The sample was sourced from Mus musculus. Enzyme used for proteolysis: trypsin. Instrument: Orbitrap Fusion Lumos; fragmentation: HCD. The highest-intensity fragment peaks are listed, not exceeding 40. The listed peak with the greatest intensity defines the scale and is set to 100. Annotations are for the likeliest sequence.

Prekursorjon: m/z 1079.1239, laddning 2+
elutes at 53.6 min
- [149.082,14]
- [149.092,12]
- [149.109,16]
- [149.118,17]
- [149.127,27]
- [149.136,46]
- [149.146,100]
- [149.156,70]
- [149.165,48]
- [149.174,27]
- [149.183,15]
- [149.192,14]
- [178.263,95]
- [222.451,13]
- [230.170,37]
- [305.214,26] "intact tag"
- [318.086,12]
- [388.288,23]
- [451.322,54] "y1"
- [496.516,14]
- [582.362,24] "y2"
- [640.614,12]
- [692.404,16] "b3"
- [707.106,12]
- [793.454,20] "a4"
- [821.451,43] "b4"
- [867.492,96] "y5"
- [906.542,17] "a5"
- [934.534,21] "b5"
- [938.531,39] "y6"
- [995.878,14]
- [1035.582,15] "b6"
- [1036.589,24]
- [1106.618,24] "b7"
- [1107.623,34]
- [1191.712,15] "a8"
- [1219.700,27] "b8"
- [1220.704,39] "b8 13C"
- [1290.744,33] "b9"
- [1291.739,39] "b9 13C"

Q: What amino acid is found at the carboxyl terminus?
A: Lysine (K).

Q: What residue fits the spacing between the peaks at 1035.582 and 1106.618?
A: The spacing of 71.036 matches alanine (A), whose residue mass is 71.037.

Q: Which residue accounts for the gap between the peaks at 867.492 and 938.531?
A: The difference is 71.039, which corresponds to alanine (A), residue mass 71.037.

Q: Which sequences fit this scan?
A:
* MQK(+304.21)EITALAPSTMK(+304.21): firm